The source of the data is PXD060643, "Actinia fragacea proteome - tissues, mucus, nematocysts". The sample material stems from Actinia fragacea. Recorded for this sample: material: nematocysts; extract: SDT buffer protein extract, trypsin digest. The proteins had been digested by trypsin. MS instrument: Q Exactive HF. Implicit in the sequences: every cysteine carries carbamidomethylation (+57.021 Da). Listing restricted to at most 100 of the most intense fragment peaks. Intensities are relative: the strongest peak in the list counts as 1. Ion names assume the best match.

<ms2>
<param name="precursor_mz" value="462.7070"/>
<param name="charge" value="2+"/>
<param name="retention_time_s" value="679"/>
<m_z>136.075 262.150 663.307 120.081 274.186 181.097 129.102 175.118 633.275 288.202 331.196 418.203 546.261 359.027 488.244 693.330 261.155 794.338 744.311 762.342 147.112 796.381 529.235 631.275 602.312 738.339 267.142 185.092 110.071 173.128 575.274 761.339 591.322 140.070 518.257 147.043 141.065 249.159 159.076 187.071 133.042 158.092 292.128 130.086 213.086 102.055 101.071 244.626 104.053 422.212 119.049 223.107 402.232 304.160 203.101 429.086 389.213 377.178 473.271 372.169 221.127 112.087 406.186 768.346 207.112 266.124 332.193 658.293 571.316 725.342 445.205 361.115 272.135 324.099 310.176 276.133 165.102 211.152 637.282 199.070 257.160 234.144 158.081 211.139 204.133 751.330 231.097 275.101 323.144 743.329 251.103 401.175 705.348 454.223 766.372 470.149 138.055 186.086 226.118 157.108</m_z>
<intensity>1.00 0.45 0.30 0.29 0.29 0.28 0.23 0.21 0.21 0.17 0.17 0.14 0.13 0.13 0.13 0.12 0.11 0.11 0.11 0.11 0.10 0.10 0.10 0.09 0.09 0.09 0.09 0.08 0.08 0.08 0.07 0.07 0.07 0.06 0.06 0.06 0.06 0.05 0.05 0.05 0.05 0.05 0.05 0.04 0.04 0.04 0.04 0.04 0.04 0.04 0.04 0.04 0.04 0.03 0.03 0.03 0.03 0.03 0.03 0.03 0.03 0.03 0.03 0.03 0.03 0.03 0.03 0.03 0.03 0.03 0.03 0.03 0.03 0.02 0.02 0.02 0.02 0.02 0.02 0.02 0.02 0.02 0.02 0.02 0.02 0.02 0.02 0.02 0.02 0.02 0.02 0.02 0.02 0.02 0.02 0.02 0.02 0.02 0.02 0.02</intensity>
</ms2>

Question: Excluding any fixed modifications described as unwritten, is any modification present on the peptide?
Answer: None.

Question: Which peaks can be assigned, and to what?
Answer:
mz,ion
101.071,imm. Q
102.055,imm. E
112.087,imm. R-NH3
136.075,imm. Y
157.108,y1-H2O
158.092,y1-NH3
175.118,y1
257.160,y2-NH3
274.186,y2
275.101,b2-NH3
292.128,b2
372.169,y6-H2O(2+)
389.213,y3
518.257,y4
743.329,y6-H2O
744.311,y6-NH3
761.339,y6

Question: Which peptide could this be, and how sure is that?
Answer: YQDEDVR
ID confidence: 99%
Probably mixed in: YCEAAPSK (2+, m/z 463.21): y1 147.112, y2 234.144, b2 324.099, y3 331.196, y4 402.232, y5 473.271, y6 602.312, y7 762.342